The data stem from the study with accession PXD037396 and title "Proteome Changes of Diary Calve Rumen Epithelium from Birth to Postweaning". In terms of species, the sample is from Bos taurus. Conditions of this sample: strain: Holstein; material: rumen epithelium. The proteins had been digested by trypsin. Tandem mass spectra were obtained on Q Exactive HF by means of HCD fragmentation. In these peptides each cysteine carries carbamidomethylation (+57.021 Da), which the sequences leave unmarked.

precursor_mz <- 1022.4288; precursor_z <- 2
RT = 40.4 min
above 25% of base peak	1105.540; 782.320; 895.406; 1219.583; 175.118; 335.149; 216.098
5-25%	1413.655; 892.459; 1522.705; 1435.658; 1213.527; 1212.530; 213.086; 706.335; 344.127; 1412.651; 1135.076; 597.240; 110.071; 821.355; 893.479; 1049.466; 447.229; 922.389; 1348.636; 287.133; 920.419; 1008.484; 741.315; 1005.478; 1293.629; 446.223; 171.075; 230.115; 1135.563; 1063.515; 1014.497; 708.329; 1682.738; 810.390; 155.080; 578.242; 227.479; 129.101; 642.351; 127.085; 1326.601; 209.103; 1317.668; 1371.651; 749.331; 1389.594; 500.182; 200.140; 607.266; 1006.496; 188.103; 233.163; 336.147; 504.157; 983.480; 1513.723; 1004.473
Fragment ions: y1 (175.118); b2-H2O (213.086); b3-H2O (344.127); b4-H2O (504.157); y4 (597.240); y6 (782.320); y7 (895.406); y8 (1008.484); y9 (1105.540); y10 (1219.583); y11 (1348.636); y12 (1435.658); y13 (1522.705); y14 (1682.738)
Leading candidate: ETMCSSENPILGQCFDR
Confidence: 0.99
Elemental formula: C82H130N24O31S3; Explained intensity: 42%; Taxon: Bos taurus; Order not fixed by the main ion series: E1-M3, G12-Q13, C14-D16